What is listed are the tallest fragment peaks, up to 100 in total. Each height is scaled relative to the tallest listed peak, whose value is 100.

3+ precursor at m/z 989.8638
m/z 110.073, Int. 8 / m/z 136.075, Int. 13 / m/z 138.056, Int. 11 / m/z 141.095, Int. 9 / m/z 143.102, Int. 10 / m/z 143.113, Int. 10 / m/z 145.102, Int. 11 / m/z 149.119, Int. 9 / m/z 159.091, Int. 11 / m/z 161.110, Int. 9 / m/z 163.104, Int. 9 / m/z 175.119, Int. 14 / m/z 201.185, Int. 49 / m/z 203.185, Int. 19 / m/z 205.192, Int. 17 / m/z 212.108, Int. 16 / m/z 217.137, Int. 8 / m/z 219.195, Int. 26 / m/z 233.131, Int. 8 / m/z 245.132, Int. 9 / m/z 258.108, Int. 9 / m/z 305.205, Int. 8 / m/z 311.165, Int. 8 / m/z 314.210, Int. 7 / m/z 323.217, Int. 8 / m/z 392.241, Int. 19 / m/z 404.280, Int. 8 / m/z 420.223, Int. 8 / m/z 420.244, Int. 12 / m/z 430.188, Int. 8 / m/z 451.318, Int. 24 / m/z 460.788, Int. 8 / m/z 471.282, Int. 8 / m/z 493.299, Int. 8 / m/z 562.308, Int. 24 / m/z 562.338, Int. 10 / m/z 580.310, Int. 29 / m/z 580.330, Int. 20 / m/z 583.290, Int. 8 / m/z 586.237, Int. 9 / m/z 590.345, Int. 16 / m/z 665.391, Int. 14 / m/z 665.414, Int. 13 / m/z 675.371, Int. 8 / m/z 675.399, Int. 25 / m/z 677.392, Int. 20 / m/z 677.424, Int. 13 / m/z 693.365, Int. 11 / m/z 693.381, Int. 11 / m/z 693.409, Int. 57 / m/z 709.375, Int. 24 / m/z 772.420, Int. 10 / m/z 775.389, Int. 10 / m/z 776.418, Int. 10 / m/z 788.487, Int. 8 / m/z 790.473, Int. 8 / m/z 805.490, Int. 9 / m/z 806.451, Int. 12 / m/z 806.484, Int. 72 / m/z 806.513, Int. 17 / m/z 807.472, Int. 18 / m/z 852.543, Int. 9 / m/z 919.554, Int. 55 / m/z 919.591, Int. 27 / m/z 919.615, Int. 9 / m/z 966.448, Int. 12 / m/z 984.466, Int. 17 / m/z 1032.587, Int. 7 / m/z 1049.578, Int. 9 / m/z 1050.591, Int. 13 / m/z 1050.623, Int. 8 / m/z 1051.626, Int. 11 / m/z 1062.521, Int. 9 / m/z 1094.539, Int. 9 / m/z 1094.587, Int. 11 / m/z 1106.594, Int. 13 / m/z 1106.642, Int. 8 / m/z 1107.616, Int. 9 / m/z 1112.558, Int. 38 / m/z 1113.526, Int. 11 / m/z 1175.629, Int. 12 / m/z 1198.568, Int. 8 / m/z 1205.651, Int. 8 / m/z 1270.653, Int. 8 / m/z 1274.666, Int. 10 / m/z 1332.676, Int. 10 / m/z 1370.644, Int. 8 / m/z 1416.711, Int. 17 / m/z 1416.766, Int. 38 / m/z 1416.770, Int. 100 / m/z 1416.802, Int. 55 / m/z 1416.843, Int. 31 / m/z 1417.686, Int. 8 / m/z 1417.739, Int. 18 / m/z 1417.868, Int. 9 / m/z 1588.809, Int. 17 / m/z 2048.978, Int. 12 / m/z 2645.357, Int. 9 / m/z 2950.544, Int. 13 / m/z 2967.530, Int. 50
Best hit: (itraq8)-STSIIIMLTDGDPNVGESRPEK(itraq8) 0.99
Chemical formula: C113[13C]14H215N33[15N]2O43S | Source protein: Inter-alpha-trypsin inhibitor heavy chain H3 (ITIH3, A0ABI8ADJ3) | Location: 379-400 | Taxon: Felis catus | Precursor neutral mass: 2966.570 Da | Order not shown by the fragments: L8-D10, G11-D12, P13-V15, E17-R19, P20-E21
Ions assigned: 314.21 -> int SII | 392.24 -> b1 | 451.32 -> y1 | 493.30 -> b2 | 562.31 -> b3-H2O | 580.33 -> b3 | 665.41 -> a4 | 675.40 -> b4-H2O | 677.42 -> y3 | 693.41 -> b4 | 788.49 -> b5-H2O | 806.48 -> b5 | 919.59 -> b6 | 1032.59 -> b7-H2O | 1049.58 -> y6 | 1050.62 -> b7 | 1051.63 -> b7 isotope | 1106.59 -> y7 | 1416.77 -> y10 | 1588.81 -> y12

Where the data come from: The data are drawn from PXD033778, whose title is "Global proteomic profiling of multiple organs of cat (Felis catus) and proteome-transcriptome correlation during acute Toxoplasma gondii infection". The origin of the sample is Felis catus. Experimental condition: time: 7 days post-infection. Proteolysis was carried out with trypsin. Spectra from TripleTOF 5600.